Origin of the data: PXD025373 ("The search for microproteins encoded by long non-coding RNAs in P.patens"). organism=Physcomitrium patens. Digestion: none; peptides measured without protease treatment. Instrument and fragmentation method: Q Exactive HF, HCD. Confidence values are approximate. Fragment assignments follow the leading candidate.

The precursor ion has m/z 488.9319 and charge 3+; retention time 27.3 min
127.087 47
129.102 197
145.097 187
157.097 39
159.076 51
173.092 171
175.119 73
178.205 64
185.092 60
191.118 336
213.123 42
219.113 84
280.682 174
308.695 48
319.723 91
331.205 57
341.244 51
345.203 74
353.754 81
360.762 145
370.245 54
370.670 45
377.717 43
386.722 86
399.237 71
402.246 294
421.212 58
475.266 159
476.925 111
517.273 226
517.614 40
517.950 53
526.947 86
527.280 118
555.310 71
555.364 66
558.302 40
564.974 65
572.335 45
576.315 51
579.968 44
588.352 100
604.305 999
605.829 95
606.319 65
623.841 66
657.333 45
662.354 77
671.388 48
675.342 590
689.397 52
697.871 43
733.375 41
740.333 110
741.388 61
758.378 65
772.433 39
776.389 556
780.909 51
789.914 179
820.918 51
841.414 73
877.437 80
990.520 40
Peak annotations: [(604.305, "y5"), (675.342, "y6"), (776.389, "y7"), (191.118, "a2"), (402.246, "y3"), (517.273, "y4"), (145.097, "internal-TA-CO"), (173.092, "internal-TA"), (475.266, "b4"), (588.352, "b5"), (386.722, "b7-H2O++"), (219.113, "b2"), (877.437, "y8"), (345.203, "b6++"), (175.119, "y1"), (623.841, "y11++"), (758.378, "y7-H2O"), (370.245, "internal-KQI"), (689.397, "b6"), (159.076, "internal-AS"), (671.388, "b6-H2O"), (657.333, "y6-H2O"), (990.520, "y9"), (772.433, "b7-H2O")]
Candidates, best first: {"AFKQITTASDNLR": "very strong"}
Chemical formula: C63H105N19O21 | Monoisotopic mass: 1463.7732 Da | Share of listed intensity explained: 60% | Bonds covered: 9 of 12 | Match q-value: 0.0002 | Neutral mass: 1463.774 Da | Order not fixed by the main ion series: A1-F2, K3-Q4, N11-L12